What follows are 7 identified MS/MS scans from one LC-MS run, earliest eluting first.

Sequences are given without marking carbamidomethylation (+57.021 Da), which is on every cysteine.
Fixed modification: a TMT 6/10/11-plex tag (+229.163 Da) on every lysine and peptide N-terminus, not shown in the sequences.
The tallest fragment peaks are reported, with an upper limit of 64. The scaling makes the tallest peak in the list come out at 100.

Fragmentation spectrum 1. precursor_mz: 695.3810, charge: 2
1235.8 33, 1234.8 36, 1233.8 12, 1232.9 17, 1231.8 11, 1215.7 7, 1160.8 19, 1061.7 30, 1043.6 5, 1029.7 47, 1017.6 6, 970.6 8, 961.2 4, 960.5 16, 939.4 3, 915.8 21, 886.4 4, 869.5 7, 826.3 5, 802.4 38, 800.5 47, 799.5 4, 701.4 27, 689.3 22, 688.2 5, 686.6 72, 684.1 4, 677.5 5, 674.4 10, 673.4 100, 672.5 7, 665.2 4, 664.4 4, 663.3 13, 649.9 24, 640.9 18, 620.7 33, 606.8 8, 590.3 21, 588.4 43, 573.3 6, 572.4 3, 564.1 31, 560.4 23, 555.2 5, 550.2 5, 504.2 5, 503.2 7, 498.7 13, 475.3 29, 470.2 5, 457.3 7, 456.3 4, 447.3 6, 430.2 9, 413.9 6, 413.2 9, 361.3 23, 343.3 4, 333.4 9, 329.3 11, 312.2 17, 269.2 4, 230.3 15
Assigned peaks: y3 329.3; y4 430.2; y5 590.3; y6 689.3; y7 802.4; y9 1029.7; b1 361.3; b2 475.3; b3 588.4; b4 701.4; b5 800.5; b6 960.5; b7 1061.7; b9 1215.7; y3-NH3 312.2; y4-NH3 413.2; y5-H2O 572.4; y5-NH3 573.3; b2-H2O 457.3; b7-H2O 1043.6; a1 333.4; a2 447.3; a3 560.4; precursor-H2O²⁺ 686.6
Candidates, best first: {"MNILVCTPGR": "99%"}
Molecular formula: C56[13C]4H105N16[15N]O16S2
Matched intensity: 50%
Observed mass: 1388.747 Da

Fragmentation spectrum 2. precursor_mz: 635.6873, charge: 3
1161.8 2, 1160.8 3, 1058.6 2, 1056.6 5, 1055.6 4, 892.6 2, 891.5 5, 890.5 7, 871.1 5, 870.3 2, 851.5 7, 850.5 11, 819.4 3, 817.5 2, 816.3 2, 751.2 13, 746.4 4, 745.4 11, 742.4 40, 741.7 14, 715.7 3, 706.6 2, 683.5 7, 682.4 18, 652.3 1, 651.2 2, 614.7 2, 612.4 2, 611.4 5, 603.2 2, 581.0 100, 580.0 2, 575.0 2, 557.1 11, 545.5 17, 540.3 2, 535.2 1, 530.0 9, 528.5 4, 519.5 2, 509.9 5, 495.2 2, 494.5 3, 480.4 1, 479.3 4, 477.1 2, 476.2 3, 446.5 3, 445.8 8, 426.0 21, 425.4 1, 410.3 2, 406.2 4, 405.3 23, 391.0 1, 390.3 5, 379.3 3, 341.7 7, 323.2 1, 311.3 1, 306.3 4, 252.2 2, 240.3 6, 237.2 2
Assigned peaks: y4 405.3; y5 476.2; y8 745.4; y12 1055.6; b4 540.3; b5 611.4; b6 682.4; b8 850.5; b8²⁺ 426.0; b10²⁺ 509.9; b11²⁺ 545.5; b12 1160.8; b12²⁺ 581.0; b16²⁺ 751.2; y4 M+1 406.2; b5 M+1 612.4; b6 M+1 683.5; y8 M+1 746.4; b8 M+1 851.5; b12 M+1 1161.8
Candidates, best first: {"APAAAAPAPAAAPATAPAAF": "90%"}
Molecular formula: C85[13C]4H138N21[15N]O24
Matched intensity: 58%
Observed mass: 1904.040 Da

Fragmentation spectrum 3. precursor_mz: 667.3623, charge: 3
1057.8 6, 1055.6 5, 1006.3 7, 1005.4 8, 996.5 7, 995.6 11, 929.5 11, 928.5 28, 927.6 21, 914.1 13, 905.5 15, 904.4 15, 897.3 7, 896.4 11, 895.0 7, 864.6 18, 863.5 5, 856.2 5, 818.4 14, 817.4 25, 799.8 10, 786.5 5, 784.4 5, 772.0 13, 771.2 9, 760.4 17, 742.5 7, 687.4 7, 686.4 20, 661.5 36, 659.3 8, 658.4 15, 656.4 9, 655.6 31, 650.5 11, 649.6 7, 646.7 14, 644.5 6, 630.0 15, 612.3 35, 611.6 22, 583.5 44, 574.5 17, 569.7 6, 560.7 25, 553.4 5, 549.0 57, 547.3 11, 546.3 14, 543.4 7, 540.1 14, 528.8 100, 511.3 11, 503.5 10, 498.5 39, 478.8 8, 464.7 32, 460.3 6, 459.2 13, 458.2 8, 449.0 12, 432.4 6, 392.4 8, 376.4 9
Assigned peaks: y4 459.2; y5 546.3; y7 760.4; y8 817.4; y9 904.4; y10 1005.4; y10²⁺ 503.5; b2 458.2; b4 686.4; b6 896.4; b7 995.6; b7²⁺ 498.5; b8²⁺ 549.0; y7-H2O 742.5; b9-H2O²⁺ 583.5; a4 or y13²⁺ 658.4; b4 M+1 687.4; y8 M+1 818.4; b6 M+1 897.3; b7 M+1 996.5
Candidates, best first: {"DIPMPLVTSGVDSGNLR": "99%"}
Molecular formula: C83[13C]4H147N22[15N]O28S
Matched intensity: 35%
Observed mass: 1999.065 Da

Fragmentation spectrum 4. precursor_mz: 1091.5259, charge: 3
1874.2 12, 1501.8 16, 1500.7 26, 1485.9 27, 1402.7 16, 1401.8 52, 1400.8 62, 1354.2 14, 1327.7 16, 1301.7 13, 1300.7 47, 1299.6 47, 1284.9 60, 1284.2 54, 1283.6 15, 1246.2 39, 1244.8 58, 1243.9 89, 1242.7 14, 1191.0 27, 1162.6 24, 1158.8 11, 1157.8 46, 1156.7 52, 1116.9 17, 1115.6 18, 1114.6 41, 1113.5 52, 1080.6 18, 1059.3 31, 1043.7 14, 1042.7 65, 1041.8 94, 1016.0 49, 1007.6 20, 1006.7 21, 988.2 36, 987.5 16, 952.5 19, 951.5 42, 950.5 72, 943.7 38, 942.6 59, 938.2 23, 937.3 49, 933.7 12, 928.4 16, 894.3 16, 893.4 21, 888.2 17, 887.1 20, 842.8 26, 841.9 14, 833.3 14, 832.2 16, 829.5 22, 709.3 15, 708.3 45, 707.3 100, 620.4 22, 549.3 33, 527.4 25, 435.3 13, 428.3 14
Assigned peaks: y3 435.3; y4 549.3; y5 620.4; y6 707.3; y7 893.4; y8 950.5; y9 1113.5; y10 1242.7; y11 1299.6; y12 1400.8; y15²⁺ 887.1; y18²⁺ 1059.3; y19²⁺ 1116.9; b2 428.3; b3 527.4; b6 829.5; b7 942.6; b8 1041.8; b9 1156.7; b10 1243.9; b12 1500.7; b15²⁺ 937.3; b16²⁺ 987.5; b18²⁺ 1080.6; b20²⁺ 1191.0; b21²⁺ 1283.6; y6 M+1 708.3; b7 M+1 943.7; y8 M+1 951.5; b8 M+1 1042.7; y9 M+1 1114.6; b9 M+1 1157.8; b10 M+1 1244.8; y11 M+1 1300.7; y12 M+1 1401.8; b12 M+1 1501.8
Candidates, best first: {"VVVSNTLVDSPCCLVTGEYGWSANMER": "99%"}
Molecular formula: C137[13C]4H223N36[15N]O46S3
Matched intensity: 70%
Observed mass: 3271.556 Da

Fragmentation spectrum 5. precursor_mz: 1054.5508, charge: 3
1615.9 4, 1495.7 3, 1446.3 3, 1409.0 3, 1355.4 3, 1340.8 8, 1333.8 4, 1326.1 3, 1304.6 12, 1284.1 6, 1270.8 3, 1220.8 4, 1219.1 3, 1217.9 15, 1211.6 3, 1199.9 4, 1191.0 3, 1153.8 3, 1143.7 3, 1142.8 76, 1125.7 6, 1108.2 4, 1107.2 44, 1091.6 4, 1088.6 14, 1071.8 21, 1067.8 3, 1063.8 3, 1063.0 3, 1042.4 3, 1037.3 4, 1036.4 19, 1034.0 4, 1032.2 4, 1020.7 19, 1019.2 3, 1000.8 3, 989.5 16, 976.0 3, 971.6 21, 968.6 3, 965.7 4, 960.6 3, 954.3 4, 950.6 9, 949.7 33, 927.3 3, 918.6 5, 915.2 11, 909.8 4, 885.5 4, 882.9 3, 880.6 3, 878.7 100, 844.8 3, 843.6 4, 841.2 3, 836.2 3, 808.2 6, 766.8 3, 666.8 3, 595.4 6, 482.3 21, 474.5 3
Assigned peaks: y4 482.3; y5 595.4; y8 878.7; y9 949.7; y10 1020.7; y11 1091.6; y12 1220.8; y13 1333.8; b8 989.5; b9 1088.6; b11 1304.6; b14 1615.9; b17²⁺ 915.2; b19²⁺ 1036.4; b20²⁺ 1071.8; b21²⁺ 1107.2; b22²⁺ 1142.8; b26²⁺ 1340.8; b8-H2O or b18²⁺ 971.6; y9 M+1 950.6
Candidates, best first: {"AACGTVAEVESPDVAAALEAAAPDALPLPR": "99%"}
Molecular formula: C134[13C]4H226N35[15N]O46S
Matched intensity: 73%
Observed mass: 3160.631 Da

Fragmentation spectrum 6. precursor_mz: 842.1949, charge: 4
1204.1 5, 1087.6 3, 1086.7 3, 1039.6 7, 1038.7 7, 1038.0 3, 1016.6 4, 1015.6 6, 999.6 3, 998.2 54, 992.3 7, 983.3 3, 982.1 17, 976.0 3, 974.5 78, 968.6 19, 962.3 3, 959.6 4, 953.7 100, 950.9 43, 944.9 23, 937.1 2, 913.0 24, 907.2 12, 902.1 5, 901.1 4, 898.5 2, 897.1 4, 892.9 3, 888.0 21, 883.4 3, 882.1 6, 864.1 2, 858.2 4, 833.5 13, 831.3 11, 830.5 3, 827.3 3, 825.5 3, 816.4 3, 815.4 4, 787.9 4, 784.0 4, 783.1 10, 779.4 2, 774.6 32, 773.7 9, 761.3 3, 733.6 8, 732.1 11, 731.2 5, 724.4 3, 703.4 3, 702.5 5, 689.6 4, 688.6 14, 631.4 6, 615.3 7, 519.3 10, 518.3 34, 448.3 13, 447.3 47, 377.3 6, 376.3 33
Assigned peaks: y1 376.3; y2 447.3; y3 518.3; y4 631.4; y5 688.6; y17²⁺ 950.9; b6 702.5; b7 833.5; b13²⁺ 733.6; b14²⁺ 783.1; b19²⁺ 1038.0; b7-H2O 815.4; a9 959.6; y1 M+1 377.3; y2 M+1 448.3; y3 M+1 519.3; y5 M+1 689.6; b6 M+1 703.4
Candidates, best first: {"SGAAVSMPGMMDTVLNLGLNDTTTAGLAAK": "90%"}
Molecular formula: C137[13C]8H247N35[15N]2O47S3
Matched intensity: 32%
Observed mass: 3364.750 Da

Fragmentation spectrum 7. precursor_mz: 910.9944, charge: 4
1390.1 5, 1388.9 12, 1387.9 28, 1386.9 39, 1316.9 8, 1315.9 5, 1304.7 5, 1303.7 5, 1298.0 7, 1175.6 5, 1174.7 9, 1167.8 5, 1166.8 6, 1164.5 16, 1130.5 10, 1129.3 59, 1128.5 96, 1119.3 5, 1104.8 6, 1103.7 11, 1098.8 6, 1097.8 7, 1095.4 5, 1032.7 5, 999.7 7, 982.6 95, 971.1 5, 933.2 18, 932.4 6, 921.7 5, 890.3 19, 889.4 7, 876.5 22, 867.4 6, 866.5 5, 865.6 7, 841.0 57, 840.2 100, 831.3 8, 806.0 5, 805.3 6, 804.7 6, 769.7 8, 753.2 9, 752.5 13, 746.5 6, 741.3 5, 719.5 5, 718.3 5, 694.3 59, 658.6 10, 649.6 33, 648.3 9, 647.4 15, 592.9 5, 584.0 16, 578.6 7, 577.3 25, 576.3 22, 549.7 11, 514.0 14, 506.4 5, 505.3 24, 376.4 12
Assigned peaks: y1 376.4; y2 505.3; y3 576.3; y4 647.4; y5 718.3; y11 1174.7; y17²⁺ 840.2; y19²⁺ 971.1; y20²⁺ 999.7; y22²⁺ 1128.5; b8²⁺ 514.0; b9 1097.8; b11 1315.9; b11²⁺ 658.6; b12 1386.9; b10-H2O 1166.8; y2 M+1 506.4; y11 M+1 1175.6; b12 M+1 1387.9
Candidates, best first: {"LLTALDGLASMAPCGYVPPAAPATAAAAAAAAEK": "90%"}
Molecular formula: C156[13C]8H268N38[15N]2O48S2
Matched intensity: 39%
Observed mass: 3639.948 Da

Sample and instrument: Organism(s): Paratrimastix pyriformis. Conditions of this sample: material: cells; tmt channels: differential centrifugation subcellular fractions (LOPIT). Protease: trypsin. Note that the data were acquired on Orbitrap Fusion with CID fragmentation. Fragment m/z values are accurate only to about 0.5.